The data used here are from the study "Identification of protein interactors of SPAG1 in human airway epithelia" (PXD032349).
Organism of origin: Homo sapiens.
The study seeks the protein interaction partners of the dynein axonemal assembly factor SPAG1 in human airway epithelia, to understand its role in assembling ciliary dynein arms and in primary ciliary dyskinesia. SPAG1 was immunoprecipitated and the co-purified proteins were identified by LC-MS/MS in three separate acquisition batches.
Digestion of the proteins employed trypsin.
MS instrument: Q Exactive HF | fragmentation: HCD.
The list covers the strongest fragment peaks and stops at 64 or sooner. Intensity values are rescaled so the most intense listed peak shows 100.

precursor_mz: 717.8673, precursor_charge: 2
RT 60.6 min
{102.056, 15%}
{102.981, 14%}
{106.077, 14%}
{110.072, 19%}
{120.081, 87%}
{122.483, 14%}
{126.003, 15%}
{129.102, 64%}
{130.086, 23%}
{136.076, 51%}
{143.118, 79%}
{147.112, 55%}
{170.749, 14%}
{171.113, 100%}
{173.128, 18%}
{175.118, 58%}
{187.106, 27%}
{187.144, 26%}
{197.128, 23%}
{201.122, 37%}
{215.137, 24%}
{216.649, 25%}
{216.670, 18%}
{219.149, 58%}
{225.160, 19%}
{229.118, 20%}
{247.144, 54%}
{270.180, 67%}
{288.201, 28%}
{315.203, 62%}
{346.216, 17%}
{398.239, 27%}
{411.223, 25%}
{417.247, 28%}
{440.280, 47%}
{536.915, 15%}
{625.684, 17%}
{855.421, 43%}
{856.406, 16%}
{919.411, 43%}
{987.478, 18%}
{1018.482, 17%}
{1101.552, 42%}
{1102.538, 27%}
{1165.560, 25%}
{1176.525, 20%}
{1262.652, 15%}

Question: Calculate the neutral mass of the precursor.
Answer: 1433.720 Da, found by subtracting 1.00728 from the m/z and multiplying the difference by 2.

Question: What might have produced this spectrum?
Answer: AVVFVDDLNM[Oxidation]PAK
Posterior probability: 0.99
Lower-ranked matches: none found

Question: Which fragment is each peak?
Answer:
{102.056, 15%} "unknown"
{102.981, 14%} "unknown"
{106.077, 14%} "unknown"
{110.072, 19%} "unknown"
{120.081, 87%} "imm F"
{122.483, 14%} "unknown"
{126.003, 15%} "unknown"
{129.102, 64%} "y1-H2O"
{130.086, 23%} "y1-NH3"
{136.076, 51%} "unknown"
{143.118, 79%} "a2"
{147.112, 55%} "y1"
{170.749, 14%} "unknown"
{171.113, 100%} "b2"
{173.128, 18%} "unknown"
{175.118, 58%} "unknown"
{187.106, 27%} "unknown"
{187.144, 26%} "unknown"
{197.128, 23%} "unknown"
{201.122, 37%} "y2-NH3"
{215.137, 24%} "unknown"
{216.649, 25%} "unknown"
{216.670, 18%} "unknown"
{219.149, 58%} "internal-VF-CO"
{225.160, 19%} "unknown"
{229.118, 20%} "internal-DL"
{247.144, 54%} "internal-VF"
{270.180, 67%} "b3"
{288.201, 28%} "unknown"
{315.203, 62%} "y3"
{346.216, 17%} "unknown"
{398.239, 27%} "y4-CH4SO"
{411.223, 25%} "unknown"
{417.247, 28%} "b4"
{440.280, 47%} "unknown"
{536.915, 15%} "unknown"
{625.684, 17%} "unknown"
{855.421, 43%} "y8-CH4SO"
{856.406, 16%} "unknown"
{919.411, 43%} "y8"
{987.478, 18%} "unknown"
{1018.482, 17%} "y9"
{1101.552, 42%} "y10-CH4SO"
{1102.538, 27%} "unknown"
{1165.560, 25%} "y10"
{1176.525, 20%} "unknown"
{1262.652, 15%} "unknown"

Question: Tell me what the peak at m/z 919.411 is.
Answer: The peak at m/z 919.411 belongs to y8, i.e. the last 8 residues (DDLNMPAK), charge 1+.

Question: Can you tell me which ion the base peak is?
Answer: The ion observed at m/z 171.113 is b2. It represents the first 2 residues (AV), charge 1+.

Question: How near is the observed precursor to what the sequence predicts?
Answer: The calculated m/z equals 717.8685; accordingly, the error equals -1.7 ppm.

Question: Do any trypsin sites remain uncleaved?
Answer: Count: 0.